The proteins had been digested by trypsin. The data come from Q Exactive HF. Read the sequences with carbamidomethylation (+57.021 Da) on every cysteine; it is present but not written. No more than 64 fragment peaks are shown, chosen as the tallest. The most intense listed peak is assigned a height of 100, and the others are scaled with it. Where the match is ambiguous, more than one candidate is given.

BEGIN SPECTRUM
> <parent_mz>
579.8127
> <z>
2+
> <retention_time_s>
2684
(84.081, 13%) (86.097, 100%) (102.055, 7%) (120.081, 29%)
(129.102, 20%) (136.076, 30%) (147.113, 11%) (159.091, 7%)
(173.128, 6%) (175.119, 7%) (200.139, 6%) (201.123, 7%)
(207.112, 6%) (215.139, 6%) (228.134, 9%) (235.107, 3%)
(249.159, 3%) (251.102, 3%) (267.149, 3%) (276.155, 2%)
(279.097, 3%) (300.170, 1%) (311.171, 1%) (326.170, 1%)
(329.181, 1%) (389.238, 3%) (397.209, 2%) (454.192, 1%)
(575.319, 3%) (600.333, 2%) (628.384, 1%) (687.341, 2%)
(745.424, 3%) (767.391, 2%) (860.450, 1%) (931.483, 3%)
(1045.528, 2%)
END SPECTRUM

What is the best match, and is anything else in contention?
INADGIWLEK
Posterior probability: 0.99

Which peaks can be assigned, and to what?
imm K-NH3 = 84.081; imm L/I = 86.097; imm E = 102.055; y(1)-H2O = 129.102; y(1) = 147.113; imm W = 159.091; a(2) = 200.139; b(2) = 228.134; y(2) = 276.155; int. IW = 300.170; y(3) = 389.238; b(5)-NH3 = 454.192; y(4) = 575.319; y(6) = 745.424; y(7) = 860.450; y(8) = 931.483; y(9) = 1045.528

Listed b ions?
b2.

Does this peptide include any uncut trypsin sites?
No site was missed.

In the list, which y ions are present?
y1, y2, y3, y4, y6, y7, y8 and y9.